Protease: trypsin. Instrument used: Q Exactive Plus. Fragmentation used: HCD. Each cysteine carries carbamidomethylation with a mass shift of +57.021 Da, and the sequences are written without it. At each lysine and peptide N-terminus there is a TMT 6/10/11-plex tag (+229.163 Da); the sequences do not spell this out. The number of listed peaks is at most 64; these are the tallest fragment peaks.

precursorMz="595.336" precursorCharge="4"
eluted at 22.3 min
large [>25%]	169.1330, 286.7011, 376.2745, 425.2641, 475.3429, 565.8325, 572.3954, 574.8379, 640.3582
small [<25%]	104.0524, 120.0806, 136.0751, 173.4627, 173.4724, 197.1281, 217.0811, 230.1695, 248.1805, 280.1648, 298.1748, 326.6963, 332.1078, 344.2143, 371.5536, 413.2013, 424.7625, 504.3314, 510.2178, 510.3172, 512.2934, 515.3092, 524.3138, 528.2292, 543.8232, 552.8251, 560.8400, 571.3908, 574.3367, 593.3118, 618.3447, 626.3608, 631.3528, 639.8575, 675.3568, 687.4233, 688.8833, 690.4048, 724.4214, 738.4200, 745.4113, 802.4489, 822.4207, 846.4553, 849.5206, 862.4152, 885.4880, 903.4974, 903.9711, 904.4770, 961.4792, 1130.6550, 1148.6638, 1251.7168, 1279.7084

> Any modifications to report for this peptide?
No modification to report.

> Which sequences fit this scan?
{"KFDPTTMPVTDDPVK": "very strong, 99%"}

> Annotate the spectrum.
imm. M 104.0524, imm. F 120.0806, int(PV-CO) 169.1330, int(PV) 197.1281, int(TD) 217.0811, intact tag 230.1695, int(PVT-H2O) 280.1648, y3²⁺ 286.7011, int(PVT) 298.1748, int(TDD) 332.1078, y4²⁺ 344.2143, y1 376.2745, int(PVTD) 413.2013, b3²⁺ 425.2641, y2 475.3429, b5-H2O²⁺ 515.3092, b5²⁺ 524.3138, int(PVTDD) 528.2292, b6-H2O²⁺ 565.8325, y3 572.3954, b6²⁺ 574.8379, b7-H2O²⁺ 631.3528, b7²⁺ 640.3582, y4 687.4233, b8²⁺ 688.8833, b9²⁺ 738.4200, y5 802.4489, b11²⁺ 846.4553, b3 849.5206, y6-H2O 885.4880, y6 903.4974, b12²⁺ 903.9711, b12²⁺ 13C 904.4770, b6-H2O 1130.6550, b6 1148.6638, a7 1251.7168, b7 1279.7084

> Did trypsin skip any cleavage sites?
Number missed: 1, directly after K1.

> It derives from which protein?
Uncharacterized protein (CTHT_0032500, G0S574, Chaetomium thermophilum), residues 74 to 88.

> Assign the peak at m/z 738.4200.
m/z: 738.4200 | Ion: b9²⁺ | Description: the first 9 residues (KFDPTTMPV), charge 2+